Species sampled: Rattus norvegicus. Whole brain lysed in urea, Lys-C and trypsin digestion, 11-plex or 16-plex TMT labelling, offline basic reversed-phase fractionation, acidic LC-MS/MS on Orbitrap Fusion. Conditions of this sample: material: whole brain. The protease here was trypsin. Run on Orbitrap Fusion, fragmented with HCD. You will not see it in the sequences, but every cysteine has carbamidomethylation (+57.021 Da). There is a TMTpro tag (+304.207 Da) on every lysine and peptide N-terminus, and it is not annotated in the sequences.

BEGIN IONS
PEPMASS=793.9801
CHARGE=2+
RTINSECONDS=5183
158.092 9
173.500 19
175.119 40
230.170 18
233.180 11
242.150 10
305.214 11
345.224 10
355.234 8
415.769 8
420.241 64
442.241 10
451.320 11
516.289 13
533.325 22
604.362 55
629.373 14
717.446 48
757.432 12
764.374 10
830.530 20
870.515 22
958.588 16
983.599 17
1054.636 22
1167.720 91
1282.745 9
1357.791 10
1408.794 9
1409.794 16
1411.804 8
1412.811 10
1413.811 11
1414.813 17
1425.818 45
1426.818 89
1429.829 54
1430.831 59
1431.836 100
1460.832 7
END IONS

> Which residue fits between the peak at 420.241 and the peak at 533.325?
The gap amounts to 113.084; the matching residue is leucine or isoleucine (L/I) at residue mass 113.084.

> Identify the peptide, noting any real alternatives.
DLAILQLGNGIR [secure, 99%]

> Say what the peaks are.
175.119 y1+
345.224 y3+
516.289 y5+
629.373 y6+
757.432 y7+
870.515 y8+
983.599 y9+
1054.636 y10+
1167.720 y11+
420.241 b1+
533.325 b2+
604.362 b3+
717.446 b4+
830.530 b5+
958.588 b6+
158.092 y1-NH3+
442.241 y4-NH3+
242.150 internal LQ
355.234 internal ILQ
305.214 intact tag